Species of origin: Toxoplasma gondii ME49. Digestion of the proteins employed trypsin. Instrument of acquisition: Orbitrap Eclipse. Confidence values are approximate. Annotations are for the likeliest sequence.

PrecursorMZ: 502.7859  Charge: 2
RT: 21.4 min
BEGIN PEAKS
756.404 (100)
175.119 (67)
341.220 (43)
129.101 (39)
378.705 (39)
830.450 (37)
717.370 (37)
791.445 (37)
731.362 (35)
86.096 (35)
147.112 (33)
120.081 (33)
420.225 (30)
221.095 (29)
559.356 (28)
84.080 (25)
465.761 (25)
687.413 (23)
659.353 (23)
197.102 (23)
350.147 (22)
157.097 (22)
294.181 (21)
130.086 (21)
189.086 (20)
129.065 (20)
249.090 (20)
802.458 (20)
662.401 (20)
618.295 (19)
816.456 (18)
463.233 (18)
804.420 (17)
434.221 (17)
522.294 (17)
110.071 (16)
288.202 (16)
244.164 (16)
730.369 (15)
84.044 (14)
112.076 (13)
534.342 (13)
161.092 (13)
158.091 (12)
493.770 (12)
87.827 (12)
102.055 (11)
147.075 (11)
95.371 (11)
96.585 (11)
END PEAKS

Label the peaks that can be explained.
175.119 -> y1, 830.450 -> b7, 717.370 -> b6, 791.445 -> y6, 86.096 -> Imm-L/I, 120.081 -> Imm-F, 465.761 -> y7-NH3²⁺, 197.102 -> b2-NH3, 802.458 -> a7, 662.401 -> y5, 618.295 -> b5, 288.202 -> y2, 84.044 -> Imm-E-H2O, 534.342 -> y4, 158.091 -> y1-NH3, 102.055 -> Imm-E

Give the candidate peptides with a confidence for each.
GREQFVIR, probability 0.99